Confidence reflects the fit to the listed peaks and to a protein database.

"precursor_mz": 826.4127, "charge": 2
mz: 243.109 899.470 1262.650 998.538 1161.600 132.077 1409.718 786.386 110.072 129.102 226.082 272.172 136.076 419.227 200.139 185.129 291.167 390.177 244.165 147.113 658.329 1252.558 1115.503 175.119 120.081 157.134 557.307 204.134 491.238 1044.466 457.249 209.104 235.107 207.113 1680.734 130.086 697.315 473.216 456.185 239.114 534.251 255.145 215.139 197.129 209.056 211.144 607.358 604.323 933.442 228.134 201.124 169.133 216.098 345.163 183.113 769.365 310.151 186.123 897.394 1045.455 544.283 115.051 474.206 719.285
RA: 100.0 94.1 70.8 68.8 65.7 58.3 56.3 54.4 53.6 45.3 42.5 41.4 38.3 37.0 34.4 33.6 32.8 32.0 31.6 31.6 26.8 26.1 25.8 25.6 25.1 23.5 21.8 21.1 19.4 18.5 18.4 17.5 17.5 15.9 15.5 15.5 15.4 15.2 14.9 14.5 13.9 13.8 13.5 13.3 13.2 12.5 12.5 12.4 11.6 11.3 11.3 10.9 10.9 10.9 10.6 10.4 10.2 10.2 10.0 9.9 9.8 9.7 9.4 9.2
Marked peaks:
120.081	Imm-F
136.076	Imm-Y
175.119	y1
226.082	b2-NH3
243.109	b2
255.145	y2-NH3
272.172	y2
390.177	b3
457.249	y4
473.216	b4-H2O
544.283	y5
658.329	y6
769.365	y7-NH3
786.386	y7
899.470	y8
998.538	y9
1161.600	y10
1262.650	y11
1409.718	y12
Match: NQFTYVIQNSGQPR
Estimated probability: 99%
Mods: none | Chemical formula: C72H110N22O23 | Calculated mass: 1650.8114 Da | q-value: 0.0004 | Order not fixed by the main ion series: N1-Q2, G11-Q12

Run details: The study's record names Spodoptera frugiperda and Trichoplusia ni. Conditions of this sample: strain: Sf21; material: cells; extract: tryptic peptides, high pH reversed-phase prefractionated; method: MaxQuant Andromeda peak list, HCD FTMS. Digestion of the proteins employed trypsin. The software merged each recognised isotope cluster into one peak at charge 1.